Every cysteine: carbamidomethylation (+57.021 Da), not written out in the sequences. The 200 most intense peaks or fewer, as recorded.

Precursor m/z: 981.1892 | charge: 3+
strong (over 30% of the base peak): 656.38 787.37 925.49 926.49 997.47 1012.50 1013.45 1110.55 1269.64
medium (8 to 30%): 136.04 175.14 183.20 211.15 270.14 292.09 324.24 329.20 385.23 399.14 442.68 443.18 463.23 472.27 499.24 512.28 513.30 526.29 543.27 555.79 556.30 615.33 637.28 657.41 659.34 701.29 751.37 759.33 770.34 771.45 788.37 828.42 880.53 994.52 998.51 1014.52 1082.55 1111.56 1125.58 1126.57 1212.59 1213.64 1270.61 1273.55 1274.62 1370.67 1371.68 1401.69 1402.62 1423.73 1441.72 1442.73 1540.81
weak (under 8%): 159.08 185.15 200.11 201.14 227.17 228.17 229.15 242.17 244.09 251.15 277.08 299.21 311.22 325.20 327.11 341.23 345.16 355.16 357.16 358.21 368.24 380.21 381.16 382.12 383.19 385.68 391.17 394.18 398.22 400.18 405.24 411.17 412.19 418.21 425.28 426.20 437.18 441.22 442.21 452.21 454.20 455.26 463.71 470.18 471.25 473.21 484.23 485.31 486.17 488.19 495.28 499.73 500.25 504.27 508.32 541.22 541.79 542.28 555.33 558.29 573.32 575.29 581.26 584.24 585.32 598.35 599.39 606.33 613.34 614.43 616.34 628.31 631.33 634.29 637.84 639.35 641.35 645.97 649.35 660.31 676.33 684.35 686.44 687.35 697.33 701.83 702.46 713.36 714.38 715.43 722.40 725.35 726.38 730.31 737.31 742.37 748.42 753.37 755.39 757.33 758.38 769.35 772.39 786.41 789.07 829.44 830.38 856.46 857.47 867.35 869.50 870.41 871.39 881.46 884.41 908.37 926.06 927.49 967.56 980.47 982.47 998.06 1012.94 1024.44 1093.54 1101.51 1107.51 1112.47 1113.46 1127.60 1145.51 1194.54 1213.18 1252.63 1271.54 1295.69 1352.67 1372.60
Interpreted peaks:
ion	m/z
y1 +R	175.14
y3 +PL	385.23
y4 +S	472.27
y5 +A	543.27
y6 +I	656.38
y7 +D	771.45
y8 +G	828.42
y9 +P	925.49
y9 2+	463.23
y10 +S	1012.50
y11 +L	1125.58
y12 +S	1212.59
y13 +G	1269.64
y14 +T	1370.67
y15 +A	1441.72
y16 +V	1540.81
b3 +NFH	399.14
b4 +L	512.28
b5 +F	659.34
b6 +Q	787.37
b7 +P	884.41
b7 2+	442.68
b8 +L	997.47
b8 2+	499.24
b9 +L	1110.55
b9 2+	555.79
b10 +Y	1273.55
b10 2+	637.28
b11 +Q	1401.69
b11 2+	701.29
b12 2+ +V	751.37
y2-H2O	270.14
y5-NH3	526.29
y7-H2O	753.37
y10-H2O	994.52
y15-H2O	1423.73
b2-H2O	244.09
b3-H2O	381.16
b6-H2O	769.35
b6-NH3	770.34
a6	759.33
a9	1082.55
imm Y	136.04
b3 iso1	400.18
y4 iso1	473.21
b4 iso1	513.30
y6 iso1	657.41
b5 iso1	660.31
y7 iso1	772.39
b6 iso1	788.37
y8 iso1	829.44
b9 iso1	1111.56
y11 iso1	1126.57
y13 iso1	1270.61
b10 iso1	1274.62
y14 iso1	1371.68
b11 iso1	1402.62
y15 iso1	1442.73
Top hit: NFHLFQPLLYQVATGSLSPGDIASPLR
P(correct): 99%
PTMs: none
Chemical formula: C136H209N35O38
Calculated mass: 2940.5498 Da
Precursor error: -1.4 ppm
Explained intensity: 57%
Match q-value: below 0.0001
Species: Trichodesmium erythraeum
Residues the ladder does not order: N1-H3, P25-L26

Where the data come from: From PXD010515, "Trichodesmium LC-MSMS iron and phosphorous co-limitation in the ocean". Species of origin: Trichodesmium erythraeum IMS101. The sample: strain: IMS101. Digestion: trypsin. Source instrument: Orbitrap Fusion. Expect fragment mass errors of up to 0.5 m/z.